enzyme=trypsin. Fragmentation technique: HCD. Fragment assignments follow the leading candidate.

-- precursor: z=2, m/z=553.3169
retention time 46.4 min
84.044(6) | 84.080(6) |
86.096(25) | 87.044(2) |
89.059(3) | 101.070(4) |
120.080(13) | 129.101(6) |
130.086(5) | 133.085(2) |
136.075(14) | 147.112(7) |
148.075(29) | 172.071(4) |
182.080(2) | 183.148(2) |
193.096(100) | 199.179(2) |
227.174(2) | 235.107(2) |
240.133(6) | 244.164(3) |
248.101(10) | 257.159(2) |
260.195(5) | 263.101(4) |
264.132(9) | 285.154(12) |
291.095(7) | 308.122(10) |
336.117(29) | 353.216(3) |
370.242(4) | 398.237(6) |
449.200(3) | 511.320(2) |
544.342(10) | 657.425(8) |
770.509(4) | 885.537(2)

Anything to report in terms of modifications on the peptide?
Yes, it has carbamidomethylation on the N-terminus.

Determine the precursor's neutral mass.
1104.619 Da, the result of (m/z minus 1.00728) times 2.

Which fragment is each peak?
193.096 a1; 336.117 b2; 86.096 immonium L/I; 136.075 immonium Y; 285.154 internal IGN; 308.122 a2; 544.342 y5; 657.425 y6; 147.112 y1; 398.237 internal IIGN; 84.080 immonium K-NH3; 129.101 y1-H2O; 260.195 y2; 130.086 y1-NH3; 770.509 y7; 172.071 internal GN; 449.200 b3; 244.164 y4^2; 199.179 internal II-CO; 885.537 y8; 227.174 internal II

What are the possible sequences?
[Carbamidomethyl]-YDIIGNILK 0.85

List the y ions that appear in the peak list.
y1, y2, y4, y5, y6, y7 and y8.